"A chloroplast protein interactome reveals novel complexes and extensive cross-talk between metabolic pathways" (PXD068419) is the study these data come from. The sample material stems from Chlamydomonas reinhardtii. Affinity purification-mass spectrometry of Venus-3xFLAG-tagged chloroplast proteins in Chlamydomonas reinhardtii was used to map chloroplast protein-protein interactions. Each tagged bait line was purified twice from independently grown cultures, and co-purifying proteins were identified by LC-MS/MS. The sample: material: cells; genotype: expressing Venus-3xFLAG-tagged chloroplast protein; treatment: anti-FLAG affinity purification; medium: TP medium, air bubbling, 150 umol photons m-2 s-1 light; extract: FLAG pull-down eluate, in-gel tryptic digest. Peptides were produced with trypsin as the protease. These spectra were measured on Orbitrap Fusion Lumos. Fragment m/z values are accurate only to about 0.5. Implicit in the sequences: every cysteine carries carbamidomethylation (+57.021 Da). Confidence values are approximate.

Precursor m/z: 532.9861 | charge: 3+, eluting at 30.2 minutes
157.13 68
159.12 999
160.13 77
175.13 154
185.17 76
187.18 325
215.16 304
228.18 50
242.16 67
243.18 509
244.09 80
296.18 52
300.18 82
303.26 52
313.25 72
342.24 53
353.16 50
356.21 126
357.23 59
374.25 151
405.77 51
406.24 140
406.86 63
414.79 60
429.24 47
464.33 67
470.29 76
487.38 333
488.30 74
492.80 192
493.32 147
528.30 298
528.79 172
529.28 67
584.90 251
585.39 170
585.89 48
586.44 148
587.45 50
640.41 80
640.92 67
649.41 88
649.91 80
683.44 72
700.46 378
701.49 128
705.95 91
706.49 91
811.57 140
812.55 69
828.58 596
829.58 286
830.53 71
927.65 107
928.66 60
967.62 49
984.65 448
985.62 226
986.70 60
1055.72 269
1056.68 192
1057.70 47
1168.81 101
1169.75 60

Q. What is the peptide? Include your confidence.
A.
  SVLELAGVQNVLAKR (near certain, 99%)

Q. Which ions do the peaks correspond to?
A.
m/z 159.12: a2
m/z 828.58: y7
m/z 984.65: y9
m/z 700.46: y6
m/z 487.38: y4
m/z 187.18: b2
m/z 215.16: b4++
m/z 528.30: y10++
m/z 829.58: y7 isotope
m/z 1055.72: y10
m/z 584.90: y11++
m/z 985.62: y9 isotope
m/z 1056.68: y10 isotope
m/z 492.80: y9++
m/z 175.13: y1
m/z 374.25: y3
m/z 586.44: y5
m/z 701.49: y6 isotope
m/z 356.21: y3-H2O
m/z 927.65: y8
m/z 1168.81: y11
m/z 705.95: y13++
m/z 649.41: y12++
m/z 300.18: b3
m/z 640.41: y12-H2O++
m/z 488.30: y4 isotope
m/z 683.44: y6-NH3
m/z 157.13: y1-H2O
m/z 464.33: y8++
m/z 928.66: y8 isotope
m/z 1169.75: y11 isotope
m/z 414.79: y7++
m/z 303.26: y2
m/z 587.45: y5 isotope
m/z 967.62: y9-NH3
m/z 429.24: b4

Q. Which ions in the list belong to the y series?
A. y1, y2, y3, y4, y5, y6, y7, y8, y9, y10, y11, y12 and y13.

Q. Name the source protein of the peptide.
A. Uncharacterized protein (CHLRE_16g659950v5, A8J8M5), residues 616 to 630 (shared; other genes: 1).

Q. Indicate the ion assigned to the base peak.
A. m/z 159.12 is labelled a2, which refers to the first 2 residues (SV), charge 1+, minus CO.

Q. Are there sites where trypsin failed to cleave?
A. The enzyme failed to cut after K14, giving a count of 1.